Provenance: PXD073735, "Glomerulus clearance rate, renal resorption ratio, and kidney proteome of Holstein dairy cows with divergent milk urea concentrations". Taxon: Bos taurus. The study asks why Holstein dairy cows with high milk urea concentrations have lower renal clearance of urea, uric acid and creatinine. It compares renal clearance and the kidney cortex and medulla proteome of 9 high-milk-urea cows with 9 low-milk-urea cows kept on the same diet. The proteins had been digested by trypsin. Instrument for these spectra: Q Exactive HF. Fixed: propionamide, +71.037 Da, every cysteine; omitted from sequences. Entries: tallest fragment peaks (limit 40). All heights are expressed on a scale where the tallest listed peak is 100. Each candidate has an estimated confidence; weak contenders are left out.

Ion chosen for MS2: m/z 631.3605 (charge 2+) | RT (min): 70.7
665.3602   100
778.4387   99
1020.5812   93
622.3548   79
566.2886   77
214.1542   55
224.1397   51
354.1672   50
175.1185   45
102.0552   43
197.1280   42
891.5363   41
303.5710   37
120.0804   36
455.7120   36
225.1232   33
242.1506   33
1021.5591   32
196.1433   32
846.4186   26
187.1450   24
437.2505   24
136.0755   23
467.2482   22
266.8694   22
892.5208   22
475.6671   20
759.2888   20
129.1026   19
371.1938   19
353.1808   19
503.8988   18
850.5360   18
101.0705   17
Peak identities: 175.1185 y1; 437.2505 y3; 566.2886 y4; 665.3602 y5; 778.4387 y6; 891.5363 y7; 1020.5812 y8; 242.1506 b2; 371.1938 b3; 224.1397 b2-H2O; 225.1232 b2-NH3; 353.1808 b3-H2O; 354.1672 b3-NH3; 467.2482 b4-NH3; 101.0705 a1; 214.1542 a2; 622.3548 p-H2O^2; 102.0552 imm(E); 136.0755 imm(Y)
Candidate: QLELLVEYVR - secure
Mods: none
Molecular formula: C58H96N14O17
Precursor error: -1.1 ppm
Explained intensity: 70%
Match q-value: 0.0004
Source protein: Ubiquinol-cytochrome c reductase complex assembly factor 1 (UQCC1, A0AAA9RTE2)
Residues: 263-272
Protein's organism: Bos taurus
Measured neutral mass: 1260.706 Da
Order not shown by the fragments: Q1-L2, Y8-V9